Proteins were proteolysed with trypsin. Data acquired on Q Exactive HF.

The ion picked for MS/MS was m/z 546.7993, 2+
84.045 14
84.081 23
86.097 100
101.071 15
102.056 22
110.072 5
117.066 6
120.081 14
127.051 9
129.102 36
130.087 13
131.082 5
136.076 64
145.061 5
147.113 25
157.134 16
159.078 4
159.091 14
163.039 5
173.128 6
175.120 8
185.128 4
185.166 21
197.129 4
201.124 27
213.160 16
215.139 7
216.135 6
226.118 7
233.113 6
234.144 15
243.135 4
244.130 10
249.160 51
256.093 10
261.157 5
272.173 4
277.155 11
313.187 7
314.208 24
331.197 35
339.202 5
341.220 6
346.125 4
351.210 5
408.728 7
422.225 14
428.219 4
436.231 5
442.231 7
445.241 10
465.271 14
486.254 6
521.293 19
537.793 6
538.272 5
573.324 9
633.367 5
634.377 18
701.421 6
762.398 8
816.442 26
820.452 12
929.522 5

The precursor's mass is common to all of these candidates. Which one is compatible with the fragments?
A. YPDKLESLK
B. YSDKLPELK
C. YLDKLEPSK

C, namely YLDKLEPSK.

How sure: 0.99
Peak labels: 84.045 = E-H2O immonium, 84.081 = K-NH3 immonium, 86.097 = L/I immonium, 102.056 = E immonium, 129.102 = y1-H2O, 130.087 = y1-NH3, 136.076 = Y immonium, 147.113 = y1, 215.139 = int. LE-CO, 216.135 = y2-H2O, 234.144 = y2, 243.135 = int. LE, 244.130 = int. DK, 249.160 = a2, 277.155 = b2, 313.187 = y3-H2O, 331.197 = y3, 351.210 = y6 2+, 408.728 = y7 2+, 442.231 = y4-H2O, 465.271 = y8 2+, 486.254 = int. DKLE, 537.793 = precursor-H2O 2+, 573.324 = y5, 633.367 = b5, 701.421 = y6, 762.398 = b6, 816.442 = y7, 929.522 = y8